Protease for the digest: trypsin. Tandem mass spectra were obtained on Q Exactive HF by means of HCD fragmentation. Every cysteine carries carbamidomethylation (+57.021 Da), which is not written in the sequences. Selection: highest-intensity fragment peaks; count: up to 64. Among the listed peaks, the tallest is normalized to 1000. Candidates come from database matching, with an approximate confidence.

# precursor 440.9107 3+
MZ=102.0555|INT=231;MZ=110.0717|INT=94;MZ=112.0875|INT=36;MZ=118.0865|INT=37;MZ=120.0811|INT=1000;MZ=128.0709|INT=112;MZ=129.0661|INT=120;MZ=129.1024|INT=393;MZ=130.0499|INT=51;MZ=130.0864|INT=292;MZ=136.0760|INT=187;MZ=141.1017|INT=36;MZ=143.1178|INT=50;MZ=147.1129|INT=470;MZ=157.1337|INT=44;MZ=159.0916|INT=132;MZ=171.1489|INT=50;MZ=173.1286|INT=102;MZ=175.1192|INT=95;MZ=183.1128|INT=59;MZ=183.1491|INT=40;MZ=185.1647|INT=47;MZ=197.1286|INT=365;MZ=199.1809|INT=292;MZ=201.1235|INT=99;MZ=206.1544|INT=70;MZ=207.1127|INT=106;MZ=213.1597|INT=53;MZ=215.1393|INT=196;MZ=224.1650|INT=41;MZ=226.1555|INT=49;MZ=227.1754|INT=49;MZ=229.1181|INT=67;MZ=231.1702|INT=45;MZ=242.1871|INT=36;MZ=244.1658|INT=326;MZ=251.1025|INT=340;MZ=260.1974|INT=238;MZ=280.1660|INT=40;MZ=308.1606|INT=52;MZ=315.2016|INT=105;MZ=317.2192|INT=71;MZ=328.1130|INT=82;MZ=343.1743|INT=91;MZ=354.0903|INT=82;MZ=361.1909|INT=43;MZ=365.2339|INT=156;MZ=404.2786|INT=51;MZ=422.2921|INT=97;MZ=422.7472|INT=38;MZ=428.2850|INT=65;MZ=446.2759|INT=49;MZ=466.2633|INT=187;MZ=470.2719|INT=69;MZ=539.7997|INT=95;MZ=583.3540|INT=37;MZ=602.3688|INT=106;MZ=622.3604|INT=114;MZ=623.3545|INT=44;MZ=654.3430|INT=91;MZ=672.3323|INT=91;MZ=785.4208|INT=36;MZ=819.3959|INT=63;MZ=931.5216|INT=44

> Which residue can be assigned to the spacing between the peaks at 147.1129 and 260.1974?
The difference is 113.0845, which corresponds to leucine or isoleucine (L/I), residue mass 113.0841.

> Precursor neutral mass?
Applying (m/z − 1.00728) × 3 yields 1319.710 Da.

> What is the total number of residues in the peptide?
Length: 11 residues.

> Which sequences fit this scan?
EIFSDARLELK [near certain, 99%]

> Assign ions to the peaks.
147.1129: y1
260.1974: y2
365.2339: y6²⁺
422.7472: y7²⁺
931.5216: y8
466.2633: y8²⁺
539.7997: y9²⁺
819.3959: b7
129.1024: y1-H2O
130.0864: y1-NH3
242.1871: y2-H2O
102.0555: a1
215.1393: a2
343.1743: int. DAR
470.2719: int. ARLE
112.0875: R-NH3 immonium
120.0811: F immonium

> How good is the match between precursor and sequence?
Calculation gives m/z 440.9101, hence an error of +1.3 ppm.

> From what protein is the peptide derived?
ENhancer of Uncoordination (enu-3.2, Q18507, Caenorhabditis elegans), residues 314 to 324; the same sequence is also encoded elsewhere (other genes: 2).

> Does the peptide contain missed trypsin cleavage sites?
1 (after R7).